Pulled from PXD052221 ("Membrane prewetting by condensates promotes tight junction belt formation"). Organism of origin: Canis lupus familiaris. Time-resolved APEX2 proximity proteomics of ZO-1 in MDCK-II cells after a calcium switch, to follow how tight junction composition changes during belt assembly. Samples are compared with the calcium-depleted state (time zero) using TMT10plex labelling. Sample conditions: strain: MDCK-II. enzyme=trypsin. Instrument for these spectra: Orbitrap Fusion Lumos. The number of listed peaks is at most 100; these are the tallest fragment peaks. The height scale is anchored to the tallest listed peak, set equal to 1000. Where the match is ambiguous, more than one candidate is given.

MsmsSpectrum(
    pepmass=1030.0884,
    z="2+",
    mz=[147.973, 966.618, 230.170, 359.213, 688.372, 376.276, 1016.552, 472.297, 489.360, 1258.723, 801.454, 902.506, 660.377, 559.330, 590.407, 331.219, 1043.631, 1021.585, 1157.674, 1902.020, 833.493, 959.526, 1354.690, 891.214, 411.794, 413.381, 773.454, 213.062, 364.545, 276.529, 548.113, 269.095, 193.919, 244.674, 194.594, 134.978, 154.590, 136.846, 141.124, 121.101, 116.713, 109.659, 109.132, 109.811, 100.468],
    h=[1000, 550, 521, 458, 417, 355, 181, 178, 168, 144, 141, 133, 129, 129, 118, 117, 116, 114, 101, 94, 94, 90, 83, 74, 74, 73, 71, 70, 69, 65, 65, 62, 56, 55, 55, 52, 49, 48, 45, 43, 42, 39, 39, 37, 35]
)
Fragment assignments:
376.276,y(1)
489.360,y(2)
590.407,y(3)
833.493,y(5)
1043.631,y(7)
1157.674,y(9)
1258.723,y(10)
359.213,b(1)
472.297,b(2)
559.330,b(3)
688.372,b(4)
801.454,b(5)
902.506,b(6)
959.526,b(7)
1016.552,b(8)
331.219,a(1)
660.377,a(4)
1021.585,parent-NH3²⁺
230.170,whole tag
Rank 1: [+229.1629]-EISEITGGPINETLK[+229.1629]
Confidence: secure
Mods: a TMT 6/10/11-plex tag on the N-terminus and a TMT 6/10/11-plex tag on K15
Chemical formula: C85[13C]8H157N19[15N]2O30
Mass error: +0.4 ppm
Bonds covered: 12 of 14
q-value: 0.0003
Stretches of unproven order: P9-I10, N11-E12